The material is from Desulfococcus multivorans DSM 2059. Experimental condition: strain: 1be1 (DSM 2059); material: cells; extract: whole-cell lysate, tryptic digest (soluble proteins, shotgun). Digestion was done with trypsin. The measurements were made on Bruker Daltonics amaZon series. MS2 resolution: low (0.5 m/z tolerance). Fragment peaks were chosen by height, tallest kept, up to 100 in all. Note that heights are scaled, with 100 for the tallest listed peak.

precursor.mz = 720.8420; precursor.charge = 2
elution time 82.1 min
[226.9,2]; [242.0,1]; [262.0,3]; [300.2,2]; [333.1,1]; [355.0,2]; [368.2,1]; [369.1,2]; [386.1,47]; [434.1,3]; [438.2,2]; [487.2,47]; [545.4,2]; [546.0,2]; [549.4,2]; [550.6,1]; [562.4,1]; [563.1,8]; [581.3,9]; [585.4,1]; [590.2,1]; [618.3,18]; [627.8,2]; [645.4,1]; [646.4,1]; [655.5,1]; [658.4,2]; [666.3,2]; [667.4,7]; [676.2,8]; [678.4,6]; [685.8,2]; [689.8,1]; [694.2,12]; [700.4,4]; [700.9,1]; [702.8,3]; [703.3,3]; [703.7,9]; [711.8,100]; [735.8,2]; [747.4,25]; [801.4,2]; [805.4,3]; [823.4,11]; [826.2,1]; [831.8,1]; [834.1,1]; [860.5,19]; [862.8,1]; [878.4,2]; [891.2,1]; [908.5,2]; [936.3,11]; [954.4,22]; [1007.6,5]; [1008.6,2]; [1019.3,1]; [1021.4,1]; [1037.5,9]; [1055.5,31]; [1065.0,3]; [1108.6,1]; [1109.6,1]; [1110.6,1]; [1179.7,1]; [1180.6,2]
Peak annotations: 386.1 [y3+ +PNR], 487.2 [y4+ +T], 618.3 [y5+ +M], 747.4 [y6+ +E], 860.5 [y7+ +I], 1007.6 [y8+ +F], 262.0 [b2+ +TC[+57.0215]], 434.1 [b4+ +AT], 581.3 [b5+ +F], 694.2 [b6+ +I], 823.4 [b7+ +E], 954.4 [b8+ +M], 1055.5 [b9+ +T], 563.1 [b5-H2O+], 676.2 [b6-H2O+], 805.4 [b7-H2O+], 936.3 [b8-H2O+], 1037.5 [b9-H2O+], 666.3 [a6+], 711.8 [parent-H2O++], 1008.6 [y8+ isotope]
Best candidate: TC[+57.0215]ATFIEMTPNR - secure, 99%
Chemical formula: C60H97N17O20S2; Theoretical neutral mass: 1439.6537 Da; Explained intensity: 81%; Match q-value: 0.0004; From protein: 4Fe-4S ferredoxin-type domain-containing protein (dsmv_0154, S7V1P8); Location: 350-361; Protein's organism: Desulfococcus multivorans; Observed mass: 1439.669 Da